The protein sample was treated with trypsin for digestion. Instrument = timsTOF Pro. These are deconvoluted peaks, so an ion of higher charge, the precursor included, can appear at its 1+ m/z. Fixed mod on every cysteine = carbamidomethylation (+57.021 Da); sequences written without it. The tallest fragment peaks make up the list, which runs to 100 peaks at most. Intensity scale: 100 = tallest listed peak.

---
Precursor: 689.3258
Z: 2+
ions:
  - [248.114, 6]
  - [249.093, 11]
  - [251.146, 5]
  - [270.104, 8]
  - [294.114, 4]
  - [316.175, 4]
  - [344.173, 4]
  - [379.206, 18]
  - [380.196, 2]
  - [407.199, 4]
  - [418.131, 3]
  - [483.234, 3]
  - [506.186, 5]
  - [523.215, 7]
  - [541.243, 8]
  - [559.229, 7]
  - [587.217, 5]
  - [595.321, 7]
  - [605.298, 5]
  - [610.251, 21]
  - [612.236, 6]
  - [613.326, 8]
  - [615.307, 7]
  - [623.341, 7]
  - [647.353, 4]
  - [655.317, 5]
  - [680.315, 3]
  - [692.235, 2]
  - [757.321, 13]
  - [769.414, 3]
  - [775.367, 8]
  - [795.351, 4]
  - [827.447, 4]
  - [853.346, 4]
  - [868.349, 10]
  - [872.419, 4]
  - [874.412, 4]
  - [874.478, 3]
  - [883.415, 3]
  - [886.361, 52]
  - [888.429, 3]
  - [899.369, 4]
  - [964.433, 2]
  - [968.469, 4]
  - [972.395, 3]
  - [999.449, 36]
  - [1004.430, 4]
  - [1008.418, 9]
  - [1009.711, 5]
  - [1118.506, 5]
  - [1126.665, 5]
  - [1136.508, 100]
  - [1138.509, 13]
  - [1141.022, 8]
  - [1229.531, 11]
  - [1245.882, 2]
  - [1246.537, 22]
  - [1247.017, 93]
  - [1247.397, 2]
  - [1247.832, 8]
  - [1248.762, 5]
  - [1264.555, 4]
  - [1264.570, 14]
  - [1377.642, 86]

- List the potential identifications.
  IQHLEFSCSEK, probability 99%

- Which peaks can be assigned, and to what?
  1136.51 y9
1377.64 parent
886.36 y7
999.45 y8
1246.54 y10-H2O
610.25 y5
379.21 b3
757.32 y6
868.35 y7-H2O
523.22 y4
1118.51 y9-H2O
506.19 y4-NH3
1264.56 y10
680.32 parent-H2O(2+)
380.20 int(HLE)

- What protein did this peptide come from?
  Voltage-gated hydrogen channel 1 (HVCN1, Q96D96), residues 242 to 252.

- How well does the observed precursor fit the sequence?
  With a calculated m/z of 689.3270, the error comes to -1.7 ppm.

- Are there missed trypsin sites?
  No missed cleavages.